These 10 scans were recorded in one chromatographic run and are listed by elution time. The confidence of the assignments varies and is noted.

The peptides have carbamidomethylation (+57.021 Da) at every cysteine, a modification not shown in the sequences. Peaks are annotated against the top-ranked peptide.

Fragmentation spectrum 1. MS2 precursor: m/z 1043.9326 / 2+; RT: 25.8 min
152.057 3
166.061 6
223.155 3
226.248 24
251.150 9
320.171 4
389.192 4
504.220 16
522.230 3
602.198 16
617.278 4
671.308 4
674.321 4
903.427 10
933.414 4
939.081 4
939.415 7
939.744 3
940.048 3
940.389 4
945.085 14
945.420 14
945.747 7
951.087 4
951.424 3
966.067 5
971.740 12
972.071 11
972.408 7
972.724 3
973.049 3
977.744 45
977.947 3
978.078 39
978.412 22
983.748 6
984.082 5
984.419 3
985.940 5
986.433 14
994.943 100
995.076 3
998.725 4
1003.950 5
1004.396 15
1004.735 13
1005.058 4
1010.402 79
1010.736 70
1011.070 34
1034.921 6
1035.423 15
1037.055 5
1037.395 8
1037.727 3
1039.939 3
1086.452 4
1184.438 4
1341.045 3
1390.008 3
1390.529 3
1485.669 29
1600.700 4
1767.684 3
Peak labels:
674.321: y7
903.427: y10 +AAS
1485.669: y16
1600.700: y17 +D
1767.684: y18 +S(ph)
320.171: b2 +RY
602.198: b4 +S(ph)D
1184.438: b10
389.192: b3-H3PO4
504.220: b4-H3PO4
1086.452: b10-H3PO4
994.943: parent-H3PO4++
1034.921: parent-H2O++
1035.423: parent-NH3++
Candidate: RYS(ph)DPAQNGDAASPGSGSNR
Conf.: 90%
Modified residues: phosphorylation on S3
Error: +0.2 ppm
Cleavages seen: 5 of 19
Neutral mass: 2085.851 Da

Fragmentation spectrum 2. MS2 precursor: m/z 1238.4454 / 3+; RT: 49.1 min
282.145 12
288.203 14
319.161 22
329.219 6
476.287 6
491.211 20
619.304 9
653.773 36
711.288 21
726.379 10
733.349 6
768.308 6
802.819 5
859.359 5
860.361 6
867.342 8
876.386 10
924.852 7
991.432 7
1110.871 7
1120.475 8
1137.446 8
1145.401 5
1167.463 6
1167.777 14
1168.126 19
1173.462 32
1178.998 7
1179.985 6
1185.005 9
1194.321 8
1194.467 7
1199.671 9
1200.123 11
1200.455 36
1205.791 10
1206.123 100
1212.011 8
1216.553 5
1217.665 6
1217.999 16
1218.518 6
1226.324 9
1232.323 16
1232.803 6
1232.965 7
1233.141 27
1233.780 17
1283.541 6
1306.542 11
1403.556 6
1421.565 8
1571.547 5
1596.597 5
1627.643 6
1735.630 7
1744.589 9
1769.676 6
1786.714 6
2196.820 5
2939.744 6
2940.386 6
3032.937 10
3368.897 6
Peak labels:
319.161: y3 +GDK
491.211: y5 +GD
619.304: y6 +K
733.349: y7 +N
991.432: y9 +EE
1120.475: y10 +E
1306.542: y12 +GE
653.773: y12++
329.219: b3 +KVT
476.287: b4 +F
726.379: b6 +SY
1137.446: b9 +S(ph)ED
1403.556: y13-NH3
1283.541: b11-H3PO4
1205.791: parent-H3PO4+++
Candidate: KVTFSYS(ph)EDEDEEEDES(ph)NNGEEEENKGDGDK
Conf.: 80%
Other candidates: KVTFS(ph)YSEDEDEEEDES(ph)NNGEEEENKGDGDK (confidence 5%)
Neutral mass: 3712.314 Da

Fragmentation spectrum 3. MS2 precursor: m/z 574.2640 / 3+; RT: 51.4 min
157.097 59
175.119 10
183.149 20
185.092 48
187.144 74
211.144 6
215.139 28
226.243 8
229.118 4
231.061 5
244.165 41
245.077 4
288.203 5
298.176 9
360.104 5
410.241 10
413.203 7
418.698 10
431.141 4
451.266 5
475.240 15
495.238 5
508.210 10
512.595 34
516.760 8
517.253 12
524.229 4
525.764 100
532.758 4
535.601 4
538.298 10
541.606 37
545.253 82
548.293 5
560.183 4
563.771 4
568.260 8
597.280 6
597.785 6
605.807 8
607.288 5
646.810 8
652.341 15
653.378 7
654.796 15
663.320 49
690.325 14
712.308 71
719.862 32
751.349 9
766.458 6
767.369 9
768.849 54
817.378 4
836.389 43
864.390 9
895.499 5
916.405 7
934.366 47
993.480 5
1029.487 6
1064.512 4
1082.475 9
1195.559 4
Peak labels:
244.165: y2 +PK
751.349: y6
993.480: y8 +EL
1064.512: y9 +A
532.758: y9++
597.280: y10++ +E
654.796: y11++ +D
712.308: y12++ +D
768.849: y13++ +I
817.378: y14++ +P
545.253: y14+++
185.092: b2 +SP
298.176: b3 +I
413.203: b4 +D
607.288: b11++
410.241: y4-H3PO4
653.378: y6-H3PO4
766.458: y7-H3PO4
895.499: y8-H3PO4
548.293: y10-H3PO4++
605.807: y11-H3PO4++
663.320: y12-H3PO4++
719.862: y13-H3PO4++
1195.559: b11-H2O
646.810: b12-H2O++
690.325: b13-H3PO4++
157.097: a2
541.606: parent-H3PO4+++
568.260: parent-H2O+++
183.149: internal PI-CO
211.144: internal PI
229.118: internal ID
231.061: internal DD
245.077: internal DE
360.104: internal DDE
431.141: internal DDEA
597.785: y10++ iso1
Candidate: SPIDDEAELSRPS(ph)PK
Conf.: 95%
Modified residues: phosphorylation on S13
Error: -0.9 ppm
Cleavages seen: 10 of 14
Neutral mass: 1719.770 Da

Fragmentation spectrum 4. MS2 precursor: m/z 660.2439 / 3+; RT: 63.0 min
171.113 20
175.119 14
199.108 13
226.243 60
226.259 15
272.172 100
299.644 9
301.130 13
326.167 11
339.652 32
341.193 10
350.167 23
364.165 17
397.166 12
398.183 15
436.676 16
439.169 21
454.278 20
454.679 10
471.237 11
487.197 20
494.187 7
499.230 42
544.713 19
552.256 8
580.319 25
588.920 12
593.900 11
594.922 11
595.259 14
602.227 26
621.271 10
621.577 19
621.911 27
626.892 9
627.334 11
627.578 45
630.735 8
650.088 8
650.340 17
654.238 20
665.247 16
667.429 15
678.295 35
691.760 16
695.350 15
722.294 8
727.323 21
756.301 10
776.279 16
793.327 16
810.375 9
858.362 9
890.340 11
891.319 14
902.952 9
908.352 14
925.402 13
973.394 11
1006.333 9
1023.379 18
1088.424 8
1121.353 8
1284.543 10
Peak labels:
175.119: y1 +R
272.172: y2 +P
439.169: y3 +S(ph)
552.256: y4 +L
776.279: y6 +GS(ph)
1006.333: y8 +DD
1121.353: y9 +D
199.108: b2 +TP
499.230: b4 +YH
727.323: b6 +PM
364.165: b6++
858.362: b7 +M
973.394: b8 +D
487.197: b8++
1088.424: b9 +D
544.713: b9++
602.227: b10++ +D
630.735: b11++ +G
341.193: y3-H3PO4
454.278: y4-H3PO4
621.271: y5-H3PO4
678.295: y6-H3PO4
339.652: y6-H3PO4++
793.327: y7-H3PO4
397.166: y7-H3PO4++
908.352: y8-H3PO4
454.679: y8-H3PO4++
1023.379: y9-H3PO4
691.760: y12-H3PO4++
890.340: y15-H3PO4++
665.247: b12-H3PO4++
171.113: a2
471.237: a4
627.578: parent-H3PO4+++
654.238: parent-H2O+++
301.130: internal YH
398.183: internal PYH
Candidate: TPYHPMMDDDGS(ph)LS(ph)PR
Conf.: 99%
Modified residues: phosphorylation on S12 and phosphorylation on S14
Error: +3.0 ppm
Cleavages seen: 12 of 15
Neutral mass: 1977.710 Da

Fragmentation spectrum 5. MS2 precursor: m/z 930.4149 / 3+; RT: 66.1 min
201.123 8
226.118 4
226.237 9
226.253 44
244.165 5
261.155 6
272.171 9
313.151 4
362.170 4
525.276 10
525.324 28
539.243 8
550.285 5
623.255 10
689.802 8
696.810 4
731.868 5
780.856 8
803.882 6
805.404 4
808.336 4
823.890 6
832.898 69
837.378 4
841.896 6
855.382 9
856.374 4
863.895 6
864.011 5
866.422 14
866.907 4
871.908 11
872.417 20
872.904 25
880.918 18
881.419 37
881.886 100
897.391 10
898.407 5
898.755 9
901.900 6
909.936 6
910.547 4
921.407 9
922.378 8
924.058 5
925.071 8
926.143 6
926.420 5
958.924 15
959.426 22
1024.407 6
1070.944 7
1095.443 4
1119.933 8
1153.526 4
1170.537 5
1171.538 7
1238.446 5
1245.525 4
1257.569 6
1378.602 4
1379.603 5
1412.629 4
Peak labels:
623.255: y5
808.336: y7 +AN
1024.407: y9 +SE
1095.443: y10 +A
1378.602: y13 +PVS
689.802: y13++
958.924: y18++
525.276: y5-H3PO4
909.936: y18-H3PO4++
855.382: b9-H2O
856.374: b9-NH3
959.426: y18++ iso1
1379.603: y13 iso1
Candidate: EASANEASLPQSPEPVSASEANPS(ph)PSR
Conf.: 45%
Other candidates: EASANEASLPQSPEPVSASEANPSPS(ph)R (confidence 15%); something unlisted (confidence 40%)
Neutral mass: 2788.223 Da

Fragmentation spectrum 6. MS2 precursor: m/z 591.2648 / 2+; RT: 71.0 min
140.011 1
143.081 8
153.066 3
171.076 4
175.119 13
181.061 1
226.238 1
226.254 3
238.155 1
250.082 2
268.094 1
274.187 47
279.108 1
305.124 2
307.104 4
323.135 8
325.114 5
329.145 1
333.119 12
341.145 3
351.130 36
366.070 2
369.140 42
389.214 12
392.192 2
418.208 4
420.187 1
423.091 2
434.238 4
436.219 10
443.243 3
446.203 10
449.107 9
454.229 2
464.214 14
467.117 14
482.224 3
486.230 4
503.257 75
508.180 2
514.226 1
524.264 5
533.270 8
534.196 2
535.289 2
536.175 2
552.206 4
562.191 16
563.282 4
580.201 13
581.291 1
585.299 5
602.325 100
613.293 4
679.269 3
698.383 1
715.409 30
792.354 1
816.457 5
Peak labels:
175.119: y1 +R
274.187: y2 +V
389.214: y3 +D
503.257: y4 +N
602.325: y5 +V
715.409: y6 +L
816.457: y7 +T
366.070: b3 +(pyro)-QSS(ph)
467.117: b4 +T
580.201: b5 +L
679.269: b6 +V
486.230: y4-NH3
585.299: y5-NH3
698.383: y6-NH3
443.243: y8-H3PO4++
181.061: b2-H2O
268.094: b3-H3PO4
369.140: b4-H3PO4
449.107: b4-H2O
482.224: b5-H3PO4
562.191: b5-H2O
581.291: b6-H3PO4
171.076: a2
552.206: a5
329.145: internal VND
Candidate: (pyro)-QSS(ph)TLVNDVR
Conf.: 80%
Other candidates: (pyro)-QS(ph)STLVNDVR (confidence 15%)
Neutral mass: 1180.515 Da

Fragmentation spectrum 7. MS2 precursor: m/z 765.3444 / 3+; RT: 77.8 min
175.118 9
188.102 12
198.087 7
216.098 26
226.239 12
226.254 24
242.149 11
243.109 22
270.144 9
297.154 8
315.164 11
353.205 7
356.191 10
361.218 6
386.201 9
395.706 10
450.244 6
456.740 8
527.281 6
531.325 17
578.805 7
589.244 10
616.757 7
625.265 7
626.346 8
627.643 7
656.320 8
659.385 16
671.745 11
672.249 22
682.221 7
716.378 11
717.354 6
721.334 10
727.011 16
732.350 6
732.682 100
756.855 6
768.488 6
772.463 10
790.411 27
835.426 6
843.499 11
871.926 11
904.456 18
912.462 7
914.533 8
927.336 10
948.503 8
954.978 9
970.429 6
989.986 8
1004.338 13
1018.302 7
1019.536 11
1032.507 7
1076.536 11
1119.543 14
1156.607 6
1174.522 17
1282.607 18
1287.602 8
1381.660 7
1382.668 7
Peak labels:
927.336: b8
589.244: b10++ +IH
835.426: y8-H3PO4
948.503: y9-H3PO4
1019.536: y10-H3PO4
1156.607: y11-H3PO4
578.805: y11-H3PO4++
871.926: y16-H3PO4++
732.682: parent-H3PO4+++
Candidate: NDSHEENTIHALS(ph)QSISFGK
Conf.: 35%
Other candidates: NDSHEENTIHALSQS(ph)ISFGK (confidence 30%); NDSHEENTIHALSQSIS(ph)FGK (confidence 25%)
Neutral mass: 2293.011 Da

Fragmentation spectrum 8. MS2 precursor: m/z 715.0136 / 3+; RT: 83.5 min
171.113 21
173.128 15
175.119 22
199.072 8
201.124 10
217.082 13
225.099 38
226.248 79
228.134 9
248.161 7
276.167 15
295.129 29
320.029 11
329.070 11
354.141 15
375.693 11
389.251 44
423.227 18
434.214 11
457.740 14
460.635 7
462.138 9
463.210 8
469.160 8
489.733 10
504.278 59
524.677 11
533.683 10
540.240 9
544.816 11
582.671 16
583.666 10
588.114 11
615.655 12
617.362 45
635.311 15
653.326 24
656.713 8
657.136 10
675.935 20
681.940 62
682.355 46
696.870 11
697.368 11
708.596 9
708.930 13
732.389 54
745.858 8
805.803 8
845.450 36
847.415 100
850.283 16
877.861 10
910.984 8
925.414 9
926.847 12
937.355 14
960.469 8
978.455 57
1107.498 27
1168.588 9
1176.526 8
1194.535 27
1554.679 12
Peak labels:
248.161: y2 +TK
457.740: y8++
745.858: y13++
225.099: b2 +SH
354.141: b3 +E
540.240: b5 +VS
653.326: b6 +L
375.693: b7++ +P
696.870: y13-H3PO4++
910.984: y17-H3PO4++
635.311: b6-H2O
845.450: b8-H2O
423.227: b8-H2O++
682.355: parent-H3PO4+++
697.368: y13-H3PO4++ iso1
Candidate: SHEVSLPIQAS(ph)PEHGFVTK
Conf.: 90%
Modified residues: phosphorylation on S11
Error: +2.0 ppm
Cleavages seen: 7 of 18
Neutral mass: 2142.019 Da

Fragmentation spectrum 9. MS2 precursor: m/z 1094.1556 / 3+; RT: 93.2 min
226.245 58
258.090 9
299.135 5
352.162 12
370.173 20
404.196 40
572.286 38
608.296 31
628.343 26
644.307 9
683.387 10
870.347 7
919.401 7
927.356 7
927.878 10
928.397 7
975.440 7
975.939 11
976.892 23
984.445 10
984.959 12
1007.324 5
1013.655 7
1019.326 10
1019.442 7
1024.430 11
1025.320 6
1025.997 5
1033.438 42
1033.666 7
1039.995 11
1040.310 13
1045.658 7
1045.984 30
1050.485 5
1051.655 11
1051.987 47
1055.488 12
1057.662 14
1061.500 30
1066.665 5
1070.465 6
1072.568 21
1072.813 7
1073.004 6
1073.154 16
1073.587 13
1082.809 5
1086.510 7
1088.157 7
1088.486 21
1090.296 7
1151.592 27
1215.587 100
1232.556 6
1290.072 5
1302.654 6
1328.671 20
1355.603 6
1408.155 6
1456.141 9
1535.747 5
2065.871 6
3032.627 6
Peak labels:
404.196: y3 +PCK
572.286: y5 +PA
1215.587: y11
608.296: y11++
1328.671: y12 +I
1025.997: y18++
1456.141: y26++
370.173: b5
927.356: b18++
976.892: b19++ +V
2065.871: b20 +I
1033.438: b20++
1151.592: y11-CH4SO
352.162: b5-H2O
1024.430: b20-H2O++
1061.500: parent-H3PO4+++
1088.157: parent-H2O+++
1088.486: parent-NH3+++
258.090: internal PC
299.135: internal PGGS
644.307: internal PM(ox)GTLQ
Candidate: APGGSPTY(ph)STGSSAHWDNVIPM(ox)GTLQPAPCK
Conf.: 55%
Other candidates: APGGSPTYS(ph)TGSSAHWDNVIPM(ox)GTLQPAPCK (confidence 10%); APGGSPTYSTGS(ph)SAHWDNVIPM(ox)GTLQPAPCK (confidence 5%); APGGSPTYSTGSS(ph)AHWDNVIPM(ox)GTLQPAPCK (confidence 5%); something unlisted (confidence 25%)
Neutral mass: 3279.445 Da

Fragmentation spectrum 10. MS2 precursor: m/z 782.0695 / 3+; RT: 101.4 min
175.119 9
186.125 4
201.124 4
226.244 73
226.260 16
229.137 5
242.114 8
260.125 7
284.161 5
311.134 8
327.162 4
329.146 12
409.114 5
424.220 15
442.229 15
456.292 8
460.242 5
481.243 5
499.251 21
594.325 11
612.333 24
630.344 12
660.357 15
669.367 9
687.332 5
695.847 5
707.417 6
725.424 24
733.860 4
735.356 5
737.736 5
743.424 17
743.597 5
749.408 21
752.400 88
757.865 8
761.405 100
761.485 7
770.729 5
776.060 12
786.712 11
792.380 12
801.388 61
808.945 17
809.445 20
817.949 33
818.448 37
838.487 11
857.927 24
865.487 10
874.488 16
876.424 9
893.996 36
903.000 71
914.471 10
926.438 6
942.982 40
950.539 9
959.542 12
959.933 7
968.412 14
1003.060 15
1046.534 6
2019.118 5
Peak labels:
175.119: y1 +R
456.292: y4 +IPA
838.487: y7 +RPE
801.388: y14++
857.927: y15++ +L
914.471: y16++ +L
942.982: y17++ +G
260.125: b3 +SAT
460.242: b5 +SL
630.344: b7 +GL
743.424: b8 +L
660.357: y12-H3PO4++
752.400: y14-H3PO4++
792.380: y14-H2O++
808.945: y15-H3PO4++
865.487: y16-H3PO4++
893.996: y17-H3PO4++
950.539: y18-H3PO4++
242.114: b3-H2O
329.146: b4-H2O
442.229: b5-H2O
499.251: b6-H2O
612.333: b7-H2O
725.424: b8-H2O
749.408: parent-H3PO4+++
776.060: parent-H2O+++
201.124: internal SL
809.445: y15-H3PO4++ iso1
Candidate: SATSLGLLPSPS(ph)ISDRPEIPAR
Conf.: 40%
Other candidates: SATSLGLLPSPSIS(ph)DRPEIPAR (confidence 30%); SATSLGLLPS(ph)PSISDRPEIPAR (confidence 20%)
Neutral mass: 2343.187 Da

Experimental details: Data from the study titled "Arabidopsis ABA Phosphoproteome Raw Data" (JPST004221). Species of origin: Arabidopsis thaliana. Phosphopeptides enriched by HAMMOC (hydroxy acid-modified metal oxide chromatography); label-free quantification by data-dependent acquisition on a Q Exactive. The digest was prepared with trypsin. For these measurements the instrument was Q Exactive and fragmentation was done by HCD.